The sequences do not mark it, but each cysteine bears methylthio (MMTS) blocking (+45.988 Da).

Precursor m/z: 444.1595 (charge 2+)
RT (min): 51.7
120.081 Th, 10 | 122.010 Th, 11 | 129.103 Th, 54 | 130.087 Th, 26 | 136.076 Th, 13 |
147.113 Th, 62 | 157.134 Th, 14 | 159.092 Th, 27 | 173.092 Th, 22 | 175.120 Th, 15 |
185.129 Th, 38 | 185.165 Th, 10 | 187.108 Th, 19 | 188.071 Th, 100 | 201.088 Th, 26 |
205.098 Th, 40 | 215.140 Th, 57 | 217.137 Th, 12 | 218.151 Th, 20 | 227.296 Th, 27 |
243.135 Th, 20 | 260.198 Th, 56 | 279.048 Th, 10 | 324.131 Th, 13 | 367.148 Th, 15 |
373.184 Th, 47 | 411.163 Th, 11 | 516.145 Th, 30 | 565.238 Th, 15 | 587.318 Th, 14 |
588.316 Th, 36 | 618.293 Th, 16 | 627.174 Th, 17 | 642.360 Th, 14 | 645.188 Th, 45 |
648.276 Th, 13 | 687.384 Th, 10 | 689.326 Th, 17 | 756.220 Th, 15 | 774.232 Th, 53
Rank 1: LEECCAK
Reliability: 0.99
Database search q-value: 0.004
Protein match: Albumin (ALB, P02769)
Position in protein: 380-386
Taxon: Bos taurus
Peptide ends: one end was not made by the enzyme
Order not fixed by the main ion series: none
Peak annotations: 147.113 = y1, 218.151 = y2, 367.148 = y3, 516.145 = y4, 645.188 = y5, 774.232 = y6, 243.135 = b2, 129.103 = y1-H2O, 130.087 = y1-NH3, 627.174 = y5-H2O, 756.220 = y6-H2O, 215.140 = a2

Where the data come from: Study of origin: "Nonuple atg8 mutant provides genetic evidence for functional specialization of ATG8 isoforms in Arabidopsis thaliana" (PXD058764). In terms of species, the sample is from Arabidopsis thaliana. The sample: strain: Col-0; material: seedlings, 7-day-old; extract: streptavidin pull-down of biotinylated proteins, on-bead trypsin digest. Protease used: trypsin. Instrument used: Orbitrap Exploris 480. Fragmentation used: HCD.